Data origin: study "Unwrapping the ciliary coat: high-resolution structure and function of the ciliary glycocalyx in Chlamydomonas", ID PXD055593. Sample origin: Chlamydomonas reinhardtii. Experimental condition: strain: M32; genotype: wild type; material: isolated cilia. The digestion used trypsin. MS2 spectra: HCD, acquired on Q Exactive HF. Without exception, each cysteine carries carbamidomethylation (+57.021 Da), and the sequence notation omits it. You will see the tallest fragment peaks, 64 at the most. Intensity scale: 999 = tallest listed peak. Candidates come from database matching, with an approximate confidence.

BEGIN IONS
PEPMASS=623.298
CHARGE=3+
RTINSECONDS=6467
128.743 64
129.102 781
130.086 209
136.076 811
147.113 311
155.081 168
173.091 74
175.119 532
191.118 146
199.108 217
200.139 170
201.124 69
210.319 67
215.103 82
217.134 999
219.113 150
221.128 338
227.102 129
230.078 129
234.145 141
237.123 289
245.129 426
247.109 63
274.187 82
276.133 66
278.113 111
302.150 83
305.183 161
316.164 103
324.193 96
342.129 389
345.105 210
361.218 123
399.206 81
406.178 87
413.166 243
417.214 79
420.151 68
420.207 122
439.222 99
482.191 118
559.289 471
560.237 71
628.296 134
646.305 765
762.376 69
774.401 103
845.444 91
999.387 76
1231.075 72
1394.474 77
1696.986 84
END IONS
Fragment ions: 217.13 is a2; 136.08 is immonium Y; 129.10 is y1-H2O; 646.31 is y6; 245.13 is b2; 342.13 is int. PED; 147.11 is y1; 413.17 is int. PEDA; 199.11 is int. PE-CO; 345.11 is int. NDD; 130.09 is y1-NH3; 200.14 is int. AK; 155.08 is int. AT-H2O; 305.18 is y3; 219.11 is int. FA; 191.12 is int. FA-CO; 234.15 is y2; 628.30 is y6-H2O; 227.10 is int. PE; 230.08 is int. ND; 420.21 is y4; 278.11 is int. YN; 774.40 is y7; 316.16 is b3; 845.44 is y8; 215.10 is int. DV; 399.21 is b4-H2O; 417.21 is b4; 173.09 is int. AT
Top hit: PFATYNDDVAKPEDASK 0.99
Modifications: none
Chemical formula: C82H122N20O30
Calculated mass: 1866.8636 Da
Matched intensity: 70%
Bonds covered: 10 of 16
Protein match: Uncharacterized protein (CHLRE_08g367550v5, A0A2K3DGZ5)
Location: 56-72
Cleavage: one end was not made by the enzyme